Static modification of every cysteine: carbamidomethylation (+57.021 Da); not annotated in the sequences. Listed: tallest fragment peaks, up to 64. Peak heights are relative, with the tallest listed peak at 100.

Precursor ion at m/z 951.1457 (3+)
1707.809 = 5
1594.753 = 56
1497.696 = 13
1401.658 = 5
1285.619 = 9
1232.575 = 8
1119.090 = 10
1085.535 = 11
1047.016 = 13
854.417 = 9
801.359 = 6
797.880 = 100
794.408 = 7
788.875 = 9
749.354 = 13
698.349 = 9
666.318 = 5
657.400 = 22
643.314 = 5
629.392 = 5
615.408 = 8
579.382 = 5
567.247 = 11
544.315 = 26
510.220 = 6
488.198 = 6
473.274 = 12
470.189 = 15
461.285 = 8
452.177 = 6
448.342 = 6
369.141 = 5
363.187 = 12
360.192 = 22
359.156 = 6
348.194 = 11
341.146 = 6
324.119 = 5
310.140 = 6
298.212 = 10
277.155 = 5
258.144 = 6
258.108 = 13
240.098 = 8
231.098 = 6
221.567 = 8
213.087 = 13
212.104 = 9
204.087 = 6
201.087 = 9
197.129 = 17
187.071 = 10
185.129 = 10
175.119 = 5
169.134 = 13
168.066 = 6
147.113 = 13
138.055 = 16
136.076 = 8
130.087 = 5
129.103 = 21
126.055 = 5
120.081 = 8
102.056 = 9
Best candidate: EGAETPVYLALLPPDAEGPHGQFVSEK
Confidence: very likely
Formula: C129H195N31O42 | Theoretical neutral mass: 2850.4076 Da | Explained intensity: 78% | Backbone bonds with an ion: 11 of 26
Marked peaks: y1 (147.11) | y3 (363.19) | y7 (794.41) | y10 (1085.54) | y12 (1285.62) | y12++ (643.31) | y14 (1497.70) | y14++ (749.35) | y15 (1594.75) | y15++ (797.88) | y16++ (854.42) | b2 (187.07) | b3 (258.11) | b5 (488.20) | y1-H2O (129.10) | y1-NH3 (130.09) | y2-H2O (258.14) | y6-H2O++ (360.19) | y15-H2O++ (788.88) | b3-H2O (240.10) | b4-H2O (369.14) | b5-H2O (470.19) | b6-H2O (567.25) | a1 (102.06) | PV-CO internal (169.13) | LA internal (185.13) | PV internal (197.13) | AE internal (201.09) | PD internal (213.09) | ET internal (231.10) | YL internal (277.16) | LAL internal (298.21) | PPD internal (310.14) | YLA internal (348.19) | GAET internal (359.16) | PVYL internal (473.27) | PPDAE internal (510.22) | PVYLA internal (544.32) | PVYLAL internal (657.40) | Imm-F (120.08) | Imm-Y (136.08)

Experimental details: The sample was taken from Homo sapiens. Recorded for this sample: material: liver tissue; method: LC-MS/MS, Q Exactive HF. These are HCD spectra.